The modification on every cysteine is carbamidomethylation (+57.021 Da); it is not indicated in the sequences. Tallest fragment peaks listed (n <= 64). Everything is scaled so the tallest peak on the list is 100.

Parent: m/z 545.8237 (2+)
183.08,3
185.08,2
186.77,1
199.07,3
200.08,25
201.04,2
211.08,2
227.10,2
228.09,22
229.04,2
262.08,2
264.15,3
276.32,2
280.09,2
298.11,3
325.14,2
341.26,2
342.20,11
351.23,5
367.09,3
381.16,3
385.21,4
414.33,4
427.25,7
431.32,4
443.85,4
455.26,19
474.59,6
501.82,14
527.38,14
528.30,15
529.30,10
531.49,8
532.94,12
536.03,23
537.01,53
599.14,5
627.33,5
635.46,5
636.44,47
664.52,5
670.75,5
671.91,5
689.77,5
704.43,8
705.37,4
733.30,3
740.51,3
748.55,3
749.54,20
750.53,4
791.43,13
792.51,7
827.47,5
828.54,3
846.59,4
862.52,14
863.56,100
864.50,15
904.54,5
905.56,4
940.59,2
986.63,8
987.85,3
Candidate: NINIGDISIK[+4.0251], secure
PTMs: a SILAC label on K10
Chemical formula: C47H79[2H]4N13O16
Calculated monoisotopic mass: 1089.6332 Da
Precursor error: -0.3 ppm
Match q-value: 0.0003
Protein match: AP-3 complex subunit sigma-1 (AP3S1, Q92572)
Position in protein: 176-185
Organism: Homo sapiens
Observed mass: 1089.633 Da
Peak identities: 264.15 [y2], 351.23 [y3], 636.44 [y6], 749.54 [y7], 863.56 [y8], 228.09 [b2], 342.20 [b3], 455.26 [b4], 627.33 [b6], 740.51 [b7], 827.47 [b8], 940.59 [b9], 846.59 [y8-NH3], 211.08 [b2-NH3], 325.14 [b3-NH3], 200.08 [a2], 427.25 [a4], 537.01 [p-H2O++], 750.53 [y7 isotope], 864.50 [y8 isotope]

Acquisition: Taxonomy: Homo sapiens. Sample conditions: strain: Flp-In T-REx 293; material: cells; time: 3 h induction. The peptides result from digestion with trypsin. Measured on LTQ Orbitrap Elite. Fragment m/z values are accurate only to about 0.5.